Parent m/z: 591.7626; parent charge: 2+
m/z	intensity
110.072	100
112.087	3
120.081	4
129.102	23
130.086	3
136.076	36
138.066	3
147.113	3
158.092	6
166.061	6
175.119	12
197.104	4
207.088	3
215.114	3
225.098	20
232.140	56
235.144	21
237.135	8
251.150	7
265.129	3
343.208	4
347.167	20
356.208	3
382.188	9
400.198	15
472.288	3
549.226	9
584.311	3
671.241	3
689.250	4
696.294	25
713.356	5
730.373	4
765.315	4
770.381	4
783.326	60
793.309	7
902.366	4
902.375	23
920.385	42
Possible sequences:
1) YVHSFSDDGR | very high, 99%
Chemical formula: C51H71N15O18
Calculated monoisotopic mass: 1181.5102 Da
Explained intensity: 84%
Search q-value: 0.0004
Observed mass: 1181.511 Da
Residues whose order the peaks leave open: Y1-V2, S6-D7
Annotation:
imm. H 110.072
imm. R-NH3 112.087
imm. F 120.081
imm. Y 136.076
y1-NH3 158.092
y1 175.119
internal HS-CO 197.104
internal HS-H2O 207.088
y2-NH3 215.114
internal HS 225.098
y2 232.140
a2 235.144
internal VH 237.135
y3 347.167
b3-H2O 382.188
b3 400.198
y5 549.226
y6 696.294
y7-H2O 765.315
y7 783.326
y8-H2O 902.375
y8 920.385

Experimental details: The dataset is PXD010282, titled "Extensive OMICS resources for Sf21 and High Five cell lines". The study covers Spodoptera frugiperda and Trichoplusia ni. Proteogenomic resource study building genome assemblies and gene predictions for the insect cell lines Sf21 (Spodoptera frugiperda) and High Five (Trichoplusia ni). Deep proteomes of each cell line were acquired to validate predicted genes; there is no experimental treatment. The proteins were cleaved with trypsin. Fragment peaks have been charge-reduced to 1+ wherever their charge could be determined.